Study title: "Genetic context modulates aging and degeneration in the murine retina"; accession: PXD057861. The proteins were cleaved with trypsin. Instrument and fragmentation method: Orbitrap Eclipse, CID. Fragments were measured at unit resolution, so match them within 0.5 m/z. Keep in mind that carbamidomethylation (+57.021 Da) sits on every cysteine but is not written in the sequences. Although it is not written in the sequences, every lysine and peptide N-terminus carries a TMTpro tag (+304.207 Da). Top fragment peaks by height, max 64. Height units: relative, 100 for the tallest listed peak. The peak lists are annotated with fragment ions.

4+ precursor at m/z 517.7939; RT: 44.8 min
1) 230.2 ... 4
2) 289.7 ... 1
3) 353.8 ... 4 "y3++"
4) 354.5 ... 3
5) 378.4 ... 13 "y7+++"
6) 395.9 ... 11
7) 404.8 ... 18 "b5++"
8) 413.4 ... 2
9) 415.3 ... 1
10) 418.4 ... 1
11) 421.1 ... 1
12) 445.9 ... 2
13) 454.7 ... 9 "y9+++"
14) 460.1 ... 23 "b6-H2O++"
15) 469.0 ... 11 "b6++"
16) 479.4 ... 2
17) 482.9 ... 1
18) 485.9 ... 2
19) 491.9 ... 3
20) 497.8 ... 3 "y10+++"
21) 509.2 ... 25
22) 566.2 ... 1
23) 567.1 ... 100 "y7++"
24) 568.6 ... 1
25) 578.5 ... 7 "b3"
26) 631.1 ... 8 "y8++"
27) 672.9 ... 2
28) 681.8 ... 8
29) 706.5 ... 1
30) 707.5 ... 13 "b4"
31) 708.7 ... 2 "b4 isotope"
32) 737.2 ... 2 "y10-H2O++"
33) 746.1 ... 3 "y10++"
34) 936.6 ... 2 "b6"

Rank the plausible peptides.
SSVETQPAEEVRK (0.99)